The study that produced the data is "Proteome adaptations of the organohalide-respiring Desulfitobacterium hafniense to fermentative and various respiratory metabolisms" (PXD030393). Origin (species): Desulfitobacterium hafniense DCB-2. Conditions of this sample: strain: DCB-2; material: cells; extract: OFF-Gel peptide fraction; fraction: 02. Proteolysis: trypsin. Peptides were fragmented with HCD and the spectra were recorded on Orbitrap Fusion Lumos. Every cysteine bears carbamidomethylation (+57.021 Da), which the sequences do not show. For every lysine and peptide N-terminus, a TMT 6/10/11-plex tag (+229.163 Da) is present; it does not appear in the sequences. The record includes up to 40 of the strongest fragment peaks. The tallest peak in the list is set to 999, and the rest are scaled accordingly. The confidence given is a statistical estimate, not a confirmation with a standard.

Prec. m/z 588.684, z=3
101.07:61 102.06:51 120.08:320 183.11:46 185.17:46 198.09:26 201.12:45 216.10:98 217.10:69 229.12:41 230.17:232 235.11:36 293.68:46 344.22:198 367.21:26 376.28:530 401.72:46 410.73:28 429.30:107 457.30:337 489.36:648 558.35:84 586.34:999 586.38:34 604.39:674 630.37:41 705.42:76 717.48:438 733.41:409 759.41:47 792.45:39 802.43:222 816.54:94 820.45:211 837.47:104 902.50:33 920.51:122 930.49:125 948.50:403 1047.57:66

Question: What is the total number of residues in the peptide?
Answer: 11 residues in total.

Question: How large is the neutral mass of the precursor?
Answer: First m/z − 1.00728, then × 3: 1763.030 Da.

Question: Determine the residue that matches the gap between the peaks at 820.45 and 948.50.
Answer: The distance between the peaks is 128.05, which fits the residue mass of glutamine (Q), 128.06.

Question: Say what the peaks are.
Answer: {"376.28": "y1", "489.36": "y2", "604.39": "y3", "717.48": "y4", "816.54": "y5", "344.22": "b1", "457.30": "b2", "586.34": "b3", "733.41": "b4", "820.45": "b5", "948.50": "b6", "1047.57": "b7", "586.38": "y3-H2O", "802.43": "b5-H2O", "930.49": "b6-H2O", "429.30": "a2", "558.35": "a3", "705.42": "a4", "792.45": "a5", "920.51": "a6", "198.09": "internal SQ-H2O", "201.12": "internal LD-CO", "216.10": "internal SQ", "217.10": "internal FS-H2O", "229.12": "internal LD", "235.11": "internal FS", "101.07": "imm Q", "102.06": "imm E", "120.08": "imm F", "230.17": "tag ion"}

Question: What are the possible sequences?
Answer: NIEFSQVLDLK - 0.99

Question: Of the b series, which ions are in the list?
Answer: b1, b2, b3, b4, b5, b6 and b7.

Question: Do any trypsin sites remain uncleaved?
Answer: No missed sites.

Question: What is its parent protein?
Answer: Cupin 2 conserved barrel domain protein (Dhaf_1128, B8FZW4), residues 7 to 17.